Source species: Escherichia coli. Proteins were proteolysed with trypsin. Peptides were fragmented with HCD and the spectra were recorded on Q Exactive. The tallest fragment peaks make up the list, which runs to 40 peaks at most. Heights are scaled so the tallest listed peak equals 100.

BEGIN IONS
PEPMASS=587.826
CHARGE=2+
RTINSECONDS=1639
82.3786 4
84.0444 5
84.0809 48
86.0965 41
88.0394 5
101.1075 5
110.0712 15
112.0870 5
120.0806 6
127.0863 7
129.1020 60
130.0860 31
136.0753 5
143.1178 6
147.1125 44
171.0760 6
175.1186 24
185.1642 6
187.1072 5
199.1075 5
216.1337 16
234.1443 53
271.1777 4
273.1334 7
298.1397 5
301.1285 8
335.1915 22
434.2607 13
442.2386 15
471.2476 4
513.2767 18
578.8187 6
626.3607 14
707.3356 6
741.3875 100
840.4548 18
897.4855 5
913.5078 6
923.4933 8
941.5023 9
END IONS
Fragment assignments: 84.0809 [imm(K-NH3)]; 86.0965 [imm(L/I)]; 88.0394 [imm(D)]; 101.1075 [imm(K)]; 112.0870 [imm(R-NH3)]; 129.1020 [y1-H2O]; 130.0860 [y1-NH3]; 147.1125 [y1]; 216.1337 [y2-H2O]; 234.1443 [y2]; 335.1915 [y3]; 434.2607 [y4]; 442.2386 [b3]; 513.2767 [b4]; 578.8187 [precursor-H2O(2+)]; 626.3607 [b5]; 741.3875 [b6]; 840.4548 [b7]; 913.5078 [a8]; 923.4933 [b8-H2O]; 941.5023 [b8]
Match: [Carbamidomethyl]-RIDAIDVTSK
Est. probability: 0.65
Alternative assignments: none found